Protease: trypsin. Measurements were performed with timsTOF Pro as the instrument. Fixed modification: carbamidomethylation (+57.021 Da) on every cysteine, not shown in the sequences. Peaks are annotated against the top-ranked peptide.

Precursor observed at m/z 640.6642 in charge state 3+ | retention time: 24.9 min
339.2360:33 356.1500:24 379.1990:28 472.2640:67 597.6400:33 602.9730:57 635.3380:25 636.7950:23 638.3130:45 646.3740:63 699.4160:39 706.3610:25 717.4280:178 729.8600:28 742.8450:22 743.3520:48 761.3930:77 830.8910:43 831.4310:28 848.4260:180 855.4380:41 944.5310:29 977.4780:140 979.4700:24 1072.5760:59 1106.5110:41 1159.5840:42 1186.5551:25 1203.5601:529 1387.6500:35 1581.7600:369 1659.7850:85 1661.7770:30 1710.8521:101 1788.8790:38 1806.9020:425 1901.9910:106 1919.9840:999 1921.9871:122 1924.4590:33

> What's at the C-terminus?
K, that is, lysine.

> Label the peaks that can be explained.
precursor	1919.9840
y11	1203.5601
y17	1806.9020
y15	1581.7600
y8	848.4260
b7	717.4280
y9	977.4780
y7	761.3930
b9 2+	472.2640
y6	646.3740
b10	1072.5760
y17 3+	602.9730
b16 2+	830.8910
b11	1159.5840
y16 2+	855.4380
y10	1106.5110
b7-H2O	699.4160
y17-H2O	1788.8790
y13	1387.6500
b3	339.2360
b14 2+	729.8600
y11-NH3	1186.5551
y12-H2O 2+	636.7950
y14 2+	742.8450

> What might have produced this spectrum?
IPKPPPSPEESDLASDLK, 99%